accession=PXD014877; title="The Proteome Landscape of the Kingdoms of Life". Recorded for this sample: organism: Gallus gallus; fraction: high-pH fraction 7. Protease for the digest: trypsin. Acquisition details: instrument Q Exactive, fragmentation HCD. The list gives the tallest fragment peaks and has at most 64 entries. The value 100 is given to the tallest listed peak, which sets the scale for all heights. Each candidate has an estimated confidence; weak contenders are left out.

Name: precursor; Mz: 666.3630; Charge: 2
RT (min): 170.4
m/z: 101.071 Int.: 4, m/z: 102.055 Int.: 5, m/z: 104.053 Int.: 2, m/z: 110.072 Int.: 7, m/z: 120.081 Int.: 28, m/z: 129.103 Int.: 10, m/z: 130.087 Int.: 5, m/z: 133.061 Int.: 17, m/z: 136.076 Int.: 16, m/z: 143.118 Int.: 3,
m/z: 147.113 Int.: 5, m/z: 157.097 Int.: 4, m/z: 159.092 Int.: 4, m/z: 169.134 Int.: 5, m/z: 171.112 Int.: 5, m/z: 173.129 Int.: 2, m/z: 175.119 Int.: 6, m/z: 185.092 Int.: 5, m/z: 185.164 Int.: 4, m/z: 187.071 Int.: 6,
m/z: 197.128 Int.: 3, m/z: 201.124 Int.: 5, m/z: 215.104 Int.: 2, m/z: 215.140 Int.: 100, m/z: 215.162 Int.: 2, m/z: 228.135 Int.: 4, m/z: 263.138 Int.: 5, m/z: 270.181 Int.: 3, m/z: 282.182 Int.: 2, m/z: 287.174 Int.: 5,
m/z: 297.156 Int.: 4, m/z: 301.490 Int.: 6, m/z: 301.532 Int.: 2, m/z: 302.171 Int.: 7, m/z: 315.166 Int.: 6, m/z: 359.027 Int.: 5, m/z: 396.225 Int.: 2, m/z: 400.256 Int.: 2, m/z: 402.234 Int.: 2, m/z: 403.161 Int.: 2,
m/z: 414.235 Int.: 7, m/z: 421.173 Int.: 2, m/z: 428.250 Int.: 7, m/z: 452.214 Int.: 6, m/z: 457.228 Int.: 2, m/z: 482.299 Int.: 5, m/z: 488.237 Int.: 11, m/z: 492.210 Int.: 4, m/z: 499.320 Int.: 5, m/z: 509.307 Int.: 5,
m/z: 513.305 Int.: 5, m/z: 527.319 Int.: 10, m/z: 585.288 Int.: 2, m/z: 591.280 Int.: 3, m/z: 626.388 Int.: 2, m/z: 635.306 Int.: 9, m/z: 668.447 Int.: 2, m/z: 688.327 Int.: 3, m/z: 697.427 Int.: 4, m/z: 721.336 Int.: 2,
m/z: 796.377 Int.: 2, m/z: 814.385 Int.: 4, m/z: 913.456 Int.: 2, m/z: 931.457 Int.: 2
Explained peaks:
* 215.140 = y2+ +PV
* 302.171 = y3+ +S
* 488.237 = y5+ +EG
* 635.306 = y6+ +F
* 171.112 = b2+ +LG
* 228.135 = b3+ +G
* 315.166 = b4+ +S
* 428.250 = b5+ +L
* 527.319 = b6+ +V
* 626.388 = b7+ +V
* 697.427 = b8+ +A
* 197.128 = y2-H2O+
* 688.327 = y7-H2O+
* 297.156 = b4-H2O+
* 509.307 = b6-H2O+
* 143.118 = a2+
* 287.174 = a4+
* 400.256 = a5+
* 157.097 = internal SP-CO
* 173.129 = internal SL-CO
* 185.092 = internal SP
* 187.071 = internal EG
* 201.124 = internal SL
* 270.181 = internal VVA
* 421.173 = internal FEGS
* 102.055 = immonium E
* 120.081 = immonium F
Proposed sequence: LGGSLVVAFEGSPV
Match confidence: secure
Molecular formula: C61H98N14O19
Theoretical neutral mass: 1330.7133 Da
Mass error: -1.4 ppm
Protein: Destrin (DSTN, P18359)
Residues: 152-165
Species: Gallus gallus
Measured neutral mass: 1330.711 Da
Order not shown by the fragments: L1-G2, E10-G11, P13-V14